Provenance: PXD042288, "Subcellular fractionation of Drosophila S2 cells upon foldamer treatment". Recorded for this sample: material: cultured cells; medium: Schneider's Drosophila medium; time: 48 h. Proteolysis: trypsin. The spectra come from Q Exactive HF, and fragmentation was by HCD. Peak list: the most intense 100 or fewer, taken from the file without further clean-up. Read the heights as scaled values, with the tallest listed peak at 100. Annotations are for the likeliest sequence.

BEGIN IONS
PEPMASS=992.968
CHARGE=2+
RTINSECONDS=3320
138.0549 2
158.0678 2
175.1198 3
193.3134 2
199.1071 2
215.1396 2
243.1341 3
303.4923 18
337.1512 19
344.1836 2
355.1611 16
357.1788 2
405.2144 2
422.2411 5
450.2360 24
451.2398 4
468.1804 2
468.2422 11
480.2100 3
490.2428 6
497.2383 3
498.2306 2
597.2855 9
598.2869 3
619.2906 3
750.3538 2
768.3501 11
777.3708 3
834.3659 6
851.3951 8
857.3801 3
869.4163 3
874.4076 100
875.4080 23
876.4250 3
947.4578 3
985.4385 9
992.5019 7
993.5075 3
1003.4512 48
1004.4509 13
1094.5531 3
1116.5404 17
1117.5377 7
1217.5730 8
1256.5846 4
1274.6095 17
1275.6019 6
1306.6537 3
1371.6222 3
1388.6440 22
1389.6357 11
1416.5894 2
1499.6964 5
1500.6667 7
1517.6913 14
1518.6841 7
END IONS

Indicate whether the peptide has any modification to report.
Yes: cyclisation to pyroglutamate on the N-terminus.

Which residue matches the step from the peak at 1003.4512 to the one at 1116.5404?
Taking the difference yields 113.0892, in agreement with leucine or isoleucine (L/I), residue mass 113.0841.

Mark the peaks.
874.41 y7, 1003.45 y8, 450.24 b5-H2O, 875.41 y7 isotope, 1388.64 y12, 337.15 b4-H2O, 1116.54 y9, 1274.61 y11, 355.16 b4, 1517.69 y13, 1004.45 y8 isotope, 1389.64 y12 isotope, 768.35 b8, 468.24 b5, 597.29 b6, 985.44 y8-H2O, 1217.57 y10, 851.40 b9-H2O, 1518.68 y13 isotope, 1500.67 y13-NH3, 1117.54 y9 isotope, 490.24 y3, 1275.60 y11 isotope, 1499.70 y13-H2O, 1256.58 y11-H2O, 451.24 b5-H2O isotope, 1371.62 y12-NH3, 619.29 y4, 175.12 y1, 598.29 b6 isotope, 243.13 LE internal, 869.42 b9, 857.38 y7-NH3, 215.14 TL internal, 357.18 LEN internal, 344.18 TLE internal, 750.35 b8-H2O

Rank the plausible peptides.
[Gln->pyro-Glu]-QAATLENGTIEPGTEWER, probability 99%

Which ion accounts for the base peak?
Peak at m/z 874.4076, assigned y7: the last 7 residues (PGTEWER), charge 1+.

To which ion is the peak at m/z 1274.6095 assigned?
Ion y11 is the peak at m/z 1274.6095: the last 11 residues (GTIEPGTEWER), charge 1+.

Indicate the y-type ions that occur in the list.
y1, y3, y4, y7, y8, y9, y10, y11, y12 and y13.